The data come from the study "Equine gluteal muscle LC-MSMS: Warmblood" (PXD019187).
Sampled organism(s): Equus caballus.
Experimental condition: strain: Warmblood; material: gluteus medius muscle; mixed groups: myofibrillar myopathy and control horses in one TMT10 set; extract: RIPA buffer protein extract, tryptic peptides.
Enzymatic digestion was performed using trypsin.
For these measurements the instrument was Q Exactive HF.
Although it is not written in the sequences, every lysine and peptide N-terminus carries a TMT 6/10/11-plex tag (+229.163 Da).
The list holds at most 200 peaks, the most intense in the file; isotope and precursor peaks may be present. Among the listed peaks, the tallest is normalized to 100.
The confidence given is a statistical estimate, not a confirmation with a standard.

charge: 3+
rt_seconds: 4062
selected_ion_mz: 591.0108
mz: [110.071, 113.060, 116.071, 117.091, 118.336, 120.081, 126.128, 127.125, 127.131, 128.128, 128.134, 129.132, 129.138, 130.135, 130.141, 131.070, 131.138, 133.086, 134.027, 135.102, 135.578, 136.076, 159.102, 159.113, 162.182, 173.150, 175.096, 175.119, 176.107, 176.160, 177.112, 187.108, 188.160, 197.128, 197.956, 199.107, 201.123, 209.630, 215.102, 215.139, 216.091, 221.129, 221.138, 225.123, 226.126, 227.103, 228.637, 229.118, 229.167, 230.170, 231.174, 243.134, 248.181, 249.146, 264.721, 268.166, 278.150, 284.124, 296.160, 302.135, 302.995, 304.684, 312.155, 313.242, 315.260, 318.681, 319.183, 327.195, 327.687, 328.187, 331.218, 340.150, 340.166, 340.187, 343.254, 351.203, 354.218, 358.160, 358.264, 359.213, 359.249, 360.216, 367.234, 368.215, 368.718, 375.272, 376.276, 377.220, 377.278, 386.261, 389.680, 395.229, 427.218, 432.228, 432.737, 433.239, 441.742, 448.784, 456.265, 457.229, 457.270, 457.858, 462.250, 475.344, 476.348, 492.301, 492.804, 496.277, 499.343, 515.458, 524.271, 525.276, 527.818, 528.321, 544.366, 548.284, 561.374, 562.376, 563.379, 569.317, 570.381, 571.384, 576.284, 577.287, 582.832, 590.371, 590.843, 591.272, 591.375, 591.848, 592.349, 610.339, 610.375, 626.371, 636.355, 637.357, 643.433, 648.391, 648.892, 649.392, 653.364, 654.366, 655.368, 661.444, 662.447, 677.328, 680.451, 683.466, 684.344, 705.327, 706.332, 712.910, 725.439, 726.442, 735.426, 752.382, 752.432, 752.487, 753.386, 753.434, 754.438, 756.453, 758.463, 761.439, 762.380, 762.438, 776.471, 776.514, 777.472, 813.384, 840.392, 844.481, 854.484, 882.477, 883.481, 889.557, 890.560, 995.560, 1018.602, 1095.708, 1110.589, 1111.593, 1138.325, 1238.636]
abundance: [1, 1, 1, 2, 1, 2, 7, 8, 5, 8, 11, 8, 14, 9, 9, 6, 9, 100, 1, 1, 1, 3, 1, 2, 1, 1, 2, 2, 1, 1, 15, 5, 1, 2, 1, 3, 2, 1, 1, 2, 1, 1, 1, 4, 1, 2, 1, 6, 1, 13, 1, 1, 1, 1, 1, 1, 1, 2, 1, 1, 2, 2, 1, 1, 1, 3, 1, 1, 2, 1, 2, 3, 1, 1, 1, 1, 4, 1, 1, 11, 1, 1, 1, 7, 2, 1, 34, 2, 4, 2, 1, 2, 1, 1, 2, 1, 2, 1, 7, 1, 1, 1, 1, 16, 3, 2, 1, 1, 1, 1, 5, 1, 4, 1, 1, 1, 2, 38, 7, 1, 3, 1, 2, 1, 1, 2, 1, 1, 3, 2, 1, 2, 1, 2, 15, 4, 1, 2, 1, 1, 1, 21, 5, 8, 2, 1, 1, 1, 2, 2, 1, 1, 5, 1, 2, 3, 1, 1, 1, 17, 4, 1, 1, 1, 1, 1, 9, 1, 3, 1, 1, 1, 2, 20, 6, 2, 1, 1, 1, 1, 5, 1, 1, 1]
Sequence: EPPTVELDVSVK
Posterior probability: 99%
Elemental formula: C74[13C]8H137N15[15N]2O25
Precursor error: -4.2 ppm
Backbone bonds with an ion: 10 of 11
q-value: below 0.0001
From protein: Titin (TTN, A0A5F5PKC5)
Residues: 15990-16001
Species: Equus caballus
Peak labels: 562.376 y3 | 376.276 y1 | 654.366 b4 | 882.477 b6 | 753.434 b5 | 475.344 y2 | 636.355 b4-H2O | 129.138 tag reporter | 230.170 cleaved tag | 359.213 b1 | 128.134 tag reporter | 131.138 tag reporter | 776.471 y5 | 130.135 tag reporter | 130.141 tag reporter | 128.128 tag reporter | 661.444 y4 | 129.132 tag reporter | 127.125 tag reporter | 563.379 y3 isotope | 126.128 tag reporter | 456.265 b2 | 883.481 b6 isotope | 229.118 int VE | 1110.589 b8 | 127.131 tag reporter | 187.108 int VS | 524.271 int PPTVE | 655.368 b4 isotope | 725.439 a5 | 754.438 b5 isotope | 637.357 int PPTVEL | 377.278 y1 isotope | 225.123 int EL-H2O | 777.472 y5 isotope | 340.150 int ELD-H2O | 476.348 y2 isotope | 199.107 int PT | 201.123 int TV | 889.557 y6 | 626.371 a4 | 854.484 a6 | 735.426 b5-H2O | 395.229 int PPTV | 159.113 int VS-CO | 662.447 y4 isotope | 215.139 int EL-CO | 284.124 int DVS-H2O | 1111.593 b8 isotope | 231.174 cleaved tag isotope | 296.160 int PPT | 328.187 int LDV | 302.135 int DVS | 360.216 b1 isotope | 544.366 y3-H2O | 215.102 int DV | 726.442 a5 isotope | 278.150 int PPT-H2O | 358.160 int ELD | 359.249 y1-NH3 | 243.134 int EL | 758.463 y5-H2O | 643.433 y4-H2O | 890.560 y6 isotope | 457.229 int VELD | 525.276 int PPTVE isotope | 358.264 y1-H2O | 995.560 b7 | 1018.602 y7 | 457.270 b2 isotope | 226.126 int EL-H2O isotope | 427.218 int PTVE